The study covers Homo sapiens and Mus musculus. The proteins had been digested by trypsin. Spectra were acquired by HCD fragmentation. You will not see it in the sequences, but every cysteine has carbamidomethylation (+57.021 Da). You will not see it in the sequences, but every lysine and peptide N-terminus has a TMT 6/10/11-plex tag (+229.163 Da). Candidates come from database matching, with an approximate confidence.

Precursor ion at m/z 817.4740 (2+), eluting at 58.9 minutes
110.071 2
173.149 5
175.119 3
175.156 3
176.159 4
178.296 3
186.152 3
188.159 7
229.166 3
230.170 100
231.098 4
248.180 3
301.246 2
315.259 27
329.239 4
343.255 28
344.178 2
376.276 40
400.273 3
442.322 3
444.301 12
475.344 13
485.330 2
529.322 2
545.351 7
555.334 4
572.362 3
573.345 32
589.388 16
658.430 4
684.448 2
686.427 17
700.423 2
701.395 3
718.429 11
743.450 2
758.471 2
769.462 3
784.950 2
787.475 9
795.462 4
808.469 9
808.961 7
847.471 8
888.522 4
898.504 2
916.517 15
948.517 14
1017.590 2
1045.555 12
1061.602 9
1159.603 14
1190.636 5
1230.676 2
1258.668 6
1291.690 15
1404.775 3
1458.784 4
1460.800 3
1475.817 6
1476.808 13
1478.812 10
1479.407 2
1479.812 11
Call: ITELTEENVK (99%)
Mods: only the fixed ones
Molecular formula: C66[13C]8H126N14[15N]2O24
Intensity explained: 79%
Neutral mass: 1632.933 Da
Stretches of unproven order: none
Fragment assignments:
- 230.170: whole tag
- 231.098: internal TE
- 315.259: a1
- 343.255: b1
- 344.178: internal TEL
- 376.276: y1
- 444.301: b2
- 475.344: y2
- 545.351: a3
- 555.334: b3-18
- 572.362: y3-17
- 573.345: b3
- 589.388: y3
- 658.430: a4
- 686.427: b4
- 700.423: y4-18
- 701.395: y4-17
- 718.429: y4
- 769.462: b5-18
- 787.475: b5
- 808.469: prec-18^2+
- 808.961: prec-17^2+
- 847.471: y5
- 888.522: a6
- 898.504: b6-18
- 916.517: b6
- 948.517: y6
- 1045.555: b7
- 1061.602: y7
- 1159.603: b8
- 1190.636: y8
- 1230.676: a9
- 1258.668: b9
- 1291.690: y9